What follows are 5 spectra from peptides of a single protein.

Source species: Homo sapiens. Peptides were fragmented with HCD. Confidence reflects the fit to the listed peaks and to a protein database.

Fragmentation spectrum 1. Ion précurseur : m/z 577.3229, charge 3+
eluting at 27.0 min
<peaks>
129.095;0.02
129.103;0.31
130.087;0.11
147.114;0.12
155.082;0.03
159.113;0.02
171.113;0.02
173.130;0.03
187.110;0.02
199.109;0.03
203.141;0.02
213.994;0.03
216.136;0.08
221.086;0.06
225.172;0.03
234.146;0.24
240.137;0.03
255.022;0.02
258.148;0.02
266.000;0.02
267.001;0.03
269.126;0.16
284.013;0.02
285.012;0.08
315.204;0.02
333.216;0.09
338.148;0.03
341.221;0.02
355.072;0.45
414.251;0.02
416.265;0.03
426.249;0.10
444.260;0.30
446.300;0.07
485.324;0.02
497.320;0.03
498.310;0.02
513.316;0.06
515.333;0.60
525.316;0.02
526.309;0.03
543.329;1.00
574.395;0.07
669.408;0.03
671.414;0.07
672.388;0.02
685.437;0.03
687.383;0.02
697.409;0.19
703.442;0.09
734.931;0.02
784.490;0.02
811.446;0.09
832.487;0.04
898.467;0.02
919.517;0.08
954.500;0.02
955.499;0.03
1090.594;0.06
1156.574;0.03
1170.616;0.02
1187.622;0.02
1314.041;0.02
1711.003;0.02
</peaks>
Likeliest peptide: RISSVPGNSEEKLVSK, 99%
Ions assigned:
129.103: y1-H2O
130.087: y1-NH3
147.114: y1
155.082: internal PG
159.113: internal SV-CO
187.110: internal SV
216.136: y2-H2O
234.146: y2
240.137: internal EK-H2O
258.148: internal EK
269.126: internal PGN
315.204: y3-H2O
333.216: y3
416.265: a4
426.249: b4-H2O
444.260: b4
446.300: y4
515.333: a5
525.316: b5-H2O
526.309: b5-NH3
543.329: b5
574.395: y5
669.408: a7
685.437: y6-H2O
687.383: y13++
697.409: b7
703.442: y6
811.446: b8
832.487: y7
898.467: b9
919.517: y8
1090.594: y10
1156.574: b11
1170.616: y11-NH3
1187.622: y11

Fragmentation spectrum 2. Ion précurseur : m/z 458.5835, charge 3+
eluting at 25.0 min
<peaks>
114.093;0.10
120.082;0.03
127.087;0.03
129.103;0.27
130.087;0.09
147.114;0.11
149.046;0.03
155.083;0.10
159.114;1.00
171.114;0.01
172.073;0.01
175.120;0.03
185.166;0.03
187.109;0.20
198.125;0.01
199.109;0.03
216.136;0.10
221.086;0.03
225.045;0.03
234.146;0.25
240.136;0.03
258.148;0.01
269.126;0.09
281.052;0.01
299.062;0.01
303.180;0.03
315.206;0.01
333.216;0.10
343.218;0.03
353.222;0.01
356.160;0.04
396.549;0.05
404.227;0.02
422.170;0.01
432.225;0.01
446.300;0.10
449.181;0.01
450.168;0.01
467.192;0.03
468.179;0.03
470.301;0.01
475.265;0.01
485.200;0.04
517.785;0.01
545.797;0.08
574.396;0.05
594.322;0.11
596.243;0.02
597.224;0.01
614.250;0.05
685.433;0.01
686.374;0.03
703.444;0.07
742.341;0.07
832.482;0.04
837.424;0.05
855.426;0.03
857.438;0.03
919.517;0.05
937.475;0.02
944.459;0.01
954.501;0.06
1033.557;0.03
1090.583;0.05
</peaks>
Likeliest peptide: SVPGNSEEKLVSK, 99%
Ions assigned:
127.087: internal PG-CO
129.103: y1-H2O
130.087: y1-NH3
147.114: y1
155.083: internal PG
159.114: a2
172.073: internal GN
187.109: b2
216.136: y2-H2O
234.146: y2
240.136: internal EK-H2O
258.148: internal EK
269.126: internal PGN
315.206: y3-H2O
333.216: y3
343.218: y6-H2O++
356.160: internal PGNS
396.549: y11+++
446.300: y4
470.301: internal EKLV
485.200: internal PGNSE
545.797: y10++
574.396: y5
594.322: y11++
614.250: internal PGNSEE
685.433: y6-H2O
703.444: y6
832.482: y7
919.517: y8
1033.557: y9
1090.583: y10

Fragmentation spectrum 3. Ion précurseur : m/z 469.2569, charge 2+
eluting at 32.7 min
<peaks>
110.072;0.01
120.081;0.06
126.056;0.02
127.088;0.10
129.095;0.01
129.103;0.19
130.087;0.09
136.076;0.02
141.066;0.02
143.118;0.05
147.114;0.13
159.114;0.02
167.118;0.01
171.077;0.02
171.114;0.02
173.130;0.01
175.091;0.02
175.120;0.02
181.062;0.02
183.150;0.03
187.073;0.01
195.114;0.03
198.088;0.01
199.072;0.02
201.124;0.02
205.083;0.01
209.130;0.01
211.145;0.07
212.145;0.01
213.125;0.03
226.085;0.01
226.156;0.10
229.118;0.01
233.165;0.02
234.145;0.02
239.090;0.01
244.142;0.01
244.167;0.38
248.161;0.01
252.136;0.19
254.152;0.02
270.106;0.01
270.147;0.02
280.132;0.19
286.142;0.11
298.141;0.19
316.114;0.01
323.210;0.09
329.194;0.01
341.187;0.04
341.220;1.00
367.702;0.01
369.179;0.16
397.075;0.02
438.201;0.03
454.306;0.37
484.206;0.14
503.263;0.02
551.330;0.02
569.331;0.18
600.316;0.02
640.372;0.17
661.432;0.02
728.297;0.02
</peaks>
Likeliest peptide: (-17.03)-QSVADLPPK, 99%
Ions assigned:
129.103: y1-H2O
130.087: y1-NH3
143.118: internal VA-CO
147.114: y1
167.118: internal PP-CO
171.077: a2
171.114: internal VA
181.062: b2-H2O
183.150: internal LP-CO
187.073: internal AD
195.114: internal PP
199.072: b2
201.124: internal DL-CO
211.145: internal LP
226.156: y2-H2O
229.118: internal DL
244.167: y2
270.147: a3
280.132: b3-H2O
286.142: internal VAD
298.141: b3
323.210: y3-H2O
341.187: a4
341.220: y3
369.179: b4
454.306: y4
484.206: b5
569.331: y5
640.372: y6

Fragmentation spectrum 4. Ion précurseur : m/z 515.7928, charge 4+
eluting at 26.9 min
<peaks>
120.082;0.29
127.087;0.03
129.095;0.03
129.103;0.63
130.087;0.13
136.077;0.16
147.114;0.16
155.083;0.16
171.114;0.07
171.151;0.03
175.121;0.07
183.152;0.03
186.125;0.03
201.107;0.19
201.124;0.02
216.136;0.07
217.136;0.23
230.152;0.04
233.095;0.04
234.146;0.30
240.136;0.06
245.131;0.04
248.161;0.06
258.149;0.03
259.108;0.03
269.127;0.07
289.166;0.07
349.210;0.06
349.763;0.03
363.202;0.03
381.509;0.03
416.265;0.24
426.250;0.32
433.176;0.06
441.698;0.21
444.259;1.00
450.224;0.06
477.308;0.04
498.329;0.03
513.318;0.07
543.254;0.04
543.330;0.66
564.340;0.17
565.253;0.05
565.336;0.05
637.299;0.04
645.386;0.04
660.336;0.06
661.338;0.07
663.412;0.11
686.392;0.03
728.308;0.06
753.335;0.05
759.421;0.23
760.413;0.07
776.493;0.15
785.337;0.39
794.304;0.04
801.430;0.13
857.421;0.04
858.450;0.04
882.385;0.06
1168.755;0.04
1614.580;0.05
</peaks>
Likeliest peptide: RISSVPGNSEEKLVSKTTK, 99%
Ions assigned:
127.087: b2-NH3++
129.103: y1-H2O
130.087: y1-NH3
147.114: y1
155.083: internal PG
201.124: internal IS
216.136: internal SK
230.152: y2-H2O
240.136: internal EK-H2O
248.161: y2
258.149: internal EK
259.108: internal GNS
269.127: internal PGN
349.210: y3
416.265: a4
426.250: b4-H2O
444.259: b4
477.308: y4
543.330: b5
564.340: y5
663.412: y6
759.421: y14++
776.493: y7

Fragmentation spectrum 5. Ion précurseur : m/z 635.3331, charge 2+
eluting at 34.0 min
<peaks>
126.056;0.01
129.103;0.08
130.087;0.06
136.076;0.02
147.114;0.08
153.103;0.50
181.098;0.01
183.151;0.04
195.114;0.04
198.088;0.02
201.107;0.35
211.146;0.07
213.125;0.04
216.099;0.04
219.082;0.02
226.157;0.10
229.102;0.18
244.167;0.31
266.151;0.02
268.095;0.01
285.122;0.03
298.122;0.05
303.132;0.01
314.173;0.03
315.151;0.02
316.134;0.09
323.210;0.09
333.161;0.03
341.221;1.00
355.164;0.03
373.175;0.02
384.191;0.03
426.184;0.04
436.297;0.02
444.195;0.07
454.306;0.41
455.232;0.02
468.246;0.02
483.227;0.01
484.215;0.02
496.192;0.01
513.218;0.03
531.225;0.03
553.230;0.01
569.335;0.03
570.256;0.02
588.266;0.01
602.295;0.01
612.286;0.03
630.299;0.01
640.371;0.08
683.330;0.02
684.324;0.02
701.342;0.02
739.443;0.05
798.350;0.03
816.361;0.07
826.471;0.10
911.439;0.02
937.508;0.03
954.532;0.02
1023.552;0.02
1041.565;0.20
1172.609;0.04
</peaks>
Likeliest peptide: PMSQSVADLPPK, 99%
Ions assigned:
129.103: y1-H2O
130.087: y1-NH3
147.114: y1
183.151: internal LP-CO
195.114: internal PP
198.088: internal SQ-H2O
201.107: a2
211.146: internal LP
216.099: internal SQ
219.082: internal MS
226.157: y2-H2O
229.102: b2
244.167: y2
285.122: internal SQS-H2O
298.122: b3-H2O
303.132: internal SQS
316.134: b3
323.210: y3-H2O
341.221: y3
373.175: internal SVAD
426.184: b4-H2O
436.297: y4-H2O
444.195: b4
454.306: y4
513.218: b5-H2O
531.225: b5
569.335: y5
612.286: b6-H2O
630.299: b6
640.371: y6
683.330: b7-H2O
739.443: y7
798.350: b8-H2O
816.361: b8
826.471: y8
911.439: b9-H2O
937.508: y9-NH3
954.532: y9
1023.552: y10-H2O
1041.565: y10
1172.609: y11

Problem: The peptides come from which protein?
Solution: G protein-activated inward rectifier potassium channel 1 (KCNJ3, P48549).

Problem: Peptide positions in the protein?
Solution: RISSVPGNSEEKLVSK (439-454), RISSVPGNSEEKLVSKTTK (439-457), SVPGNSEEKLVSK (442-454), PMSQSVADLPPK (462-473), QSVADLPPK (465-473).

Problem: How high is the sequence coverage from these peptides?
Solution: Coverage 6% (31/501 residues).